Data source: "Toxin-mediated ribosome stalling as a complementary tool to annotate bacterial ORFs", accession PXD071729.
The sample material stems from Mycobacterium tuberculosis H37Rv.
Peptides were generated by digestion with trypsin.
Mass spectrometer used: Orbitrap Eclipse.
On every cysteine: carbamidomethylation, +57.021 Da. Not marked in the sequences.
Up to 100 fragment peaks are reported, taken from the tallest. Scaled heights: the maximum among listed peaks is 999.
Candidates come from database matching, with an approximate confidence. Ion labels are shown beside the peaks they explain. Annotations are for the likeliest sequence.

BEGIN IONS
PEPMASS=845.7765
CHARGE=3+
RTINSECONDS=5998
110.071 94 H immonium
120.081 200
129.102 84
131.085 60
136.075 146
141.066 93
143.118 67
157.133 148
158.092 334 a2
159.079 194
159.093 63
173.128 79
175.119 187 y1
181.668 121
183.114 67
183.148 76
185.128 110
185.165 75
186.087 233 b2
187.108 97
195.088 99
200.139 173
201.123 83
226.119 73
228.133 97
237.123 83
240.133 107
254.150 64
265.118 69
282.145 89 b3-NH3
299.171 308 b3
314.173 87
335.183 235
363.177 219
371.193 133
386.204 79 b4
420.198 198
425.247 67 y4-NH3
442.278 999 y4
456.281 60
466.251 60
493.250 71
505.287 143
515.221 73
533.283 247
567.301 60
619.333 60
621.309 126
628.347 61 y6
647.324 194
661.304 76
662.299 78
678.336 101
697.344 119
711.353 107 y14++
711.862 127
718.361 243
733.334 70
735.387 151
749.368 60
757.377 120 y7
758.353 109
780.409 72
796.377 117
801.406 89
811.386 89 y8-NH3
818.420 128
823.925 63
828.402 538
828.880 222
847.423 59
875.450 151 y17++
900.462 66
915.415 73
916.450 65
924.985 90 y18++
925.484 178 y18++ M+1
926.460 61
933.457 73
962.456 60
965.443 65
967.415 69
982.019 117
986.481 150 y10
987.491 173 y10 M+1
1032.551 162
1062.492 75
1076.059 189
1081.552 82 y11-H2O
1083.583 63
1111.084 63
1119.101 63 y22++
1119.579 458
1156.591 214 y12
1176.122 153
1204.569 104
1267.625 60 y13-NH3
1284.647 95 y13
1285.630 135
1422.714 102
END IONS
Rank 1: NALSSTLVSQLHQGLSAAEADPAVR (99%)
Modified residues: none; Elemental formula: C107H179N33O38; Calculated monoisotopic mass: 2534.3089 Da; Precursor mass error: -0.5 ppm; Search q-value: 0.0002; Protein: Probable enoyl-CoA hydratase EchA7 (Enoyl hydrase) (Unsaturated acyl-CoA hydratase) (Crotonase) (echA7, P71540); Position in protein: 29-53; Order not fixed by the main ion series: N1-A2, S5-L7, S9-L11, G14-L15, S16-A18, A20-D21, P22-V24